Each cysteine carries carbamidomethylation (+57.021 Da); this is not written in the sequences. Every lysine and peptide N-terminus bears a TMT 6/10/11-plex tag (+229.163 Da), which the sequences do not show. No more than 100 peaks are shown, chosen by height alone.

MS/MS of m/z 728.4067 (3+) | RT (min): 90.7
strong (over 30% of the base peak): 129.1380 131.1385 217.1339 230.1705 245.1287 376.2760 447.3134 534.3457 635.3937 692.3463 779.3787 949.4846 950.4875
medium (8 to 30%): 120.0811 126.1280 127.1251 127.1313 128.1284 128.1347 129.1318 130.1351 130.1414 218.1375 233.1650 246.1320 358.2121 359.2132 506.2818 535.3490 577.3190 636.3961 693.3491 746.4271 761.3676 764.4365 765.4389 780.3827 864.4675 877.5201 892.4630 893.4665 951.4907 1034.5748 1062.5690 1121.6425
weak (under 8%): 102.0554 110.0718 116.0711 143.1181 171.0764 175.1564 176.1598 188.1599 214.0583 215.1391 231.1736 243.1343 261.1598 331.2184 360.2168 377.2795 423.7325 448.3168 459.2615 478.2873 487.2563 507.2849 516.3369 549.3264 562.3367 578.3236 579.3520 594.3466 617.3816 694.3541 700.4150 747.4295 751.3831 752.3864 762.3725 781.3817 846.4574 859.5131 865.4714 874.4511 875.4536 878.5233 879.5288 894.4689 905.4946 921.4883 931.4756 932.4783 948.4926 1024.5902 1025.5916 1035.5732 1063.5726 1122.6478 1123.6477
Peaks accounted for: 102.06 [E immonium], 120.08 [F immonium], 126.13 [reporter ion], 127.13 [reporter ion], 127.13 [reporter ion], 128.13 [reporter ion], 128.13 [reporter ion], 129.13 [reporter ion], 129.14 [reporter ion], 130.14 [reporter ion], 130.14 [reporter ion], 131.14 [reporter ion], 215.14 [int LE-CO], 217.13 [int PF-CO], 218.14 [int PF-CO iso1], 230.17 [intact tag], 231.17 [intact tag iso1], 233.17 [int FL-CO], 243.13 [int LE], 245.13 [int PF], 246.13 [int PF iso1], 261.16 [int FL], 331.22 [a1], 358.21 [int IPF], 359.21 [b1], 360.22 [b1 iso1], 376.28 [y1], 377.28 [y1 iso1], 447.31 [y2], 448.32 [y2 iso1], 478.29 [a2], 487.26 [int PFLE], 506.28 [b2], 507.28 [b2 iso1], 516.34 [y3-H2O], 534.35 [y3], 535.35 [y3 iso1], 549.33 [a3], 577.32 [b3], 578.32 [b3 iso1], 617.38 [y4-H2O], 635.39 [y4], 636.40 [y4 iso1], 692.35 [b4], 693.35 [b4 iso1], 694.35 [b4 iso2], 751.38 [a5], 752.39 [a5 iso1], 761.37 [b5-H2O], 762.37 [b5-H2O iso1], 764.44 [y5], 765.44 [y5 iso1], 779.38 [b5], 780.38 [b5 iso1], 781.38 [b5 iso2], 859.51 [y6-H2O], 864.47 [a6], 865.47 [a6 iso1], 874.45 [b6-H2O], 875.45 [b6-H2O iso1], 877.52 [y6], 878.52 [y6 iso1], 879.53 [y6 iso2], 892.46 [b6], 893.47 [b6 iso1], 894.47 [b6 iso2], 921.49 [a7], 931.48 [b7-H2O], 932.48 [b7-H2O iso1], 949.48 [b7], 950.49 [b7 iso1], 951.49 [b7 iso2], 1024.59 [y7], 1025.59 [y7 iso1], 1034.57 [a8], 1035.57 [a8 iso1], 1062.57 [b8], 1063.57 [b8 iso1], 1121.64 [y8], 1122.65 [y8 iso1], 1123.65 [y8 iso2]
Top hit: EFADSLGIPFLETSAK, probability 99%
Modified residues: only the fixed ones
Calculated mass: 2182.1927 Da
Precursor mass error: +2.5 ppm
Intensity explained: 96%
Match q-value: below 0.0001
Protein match: Ras-related protein Rab-1A (Rab1a, P62821)
Protein positions: 141-156
Protein's organism: Mus musculus
Neutral mass: 2182.198 Da
Order not shown by the fragments: none

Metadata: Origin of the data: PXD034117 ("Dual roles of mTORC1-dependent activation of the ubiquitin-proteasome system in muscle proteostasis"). Sample source (organism): Mus musculus. Sample conditions: material: skeletal muscle. Digested with trypsin. Data were collected on Q Exactive HF.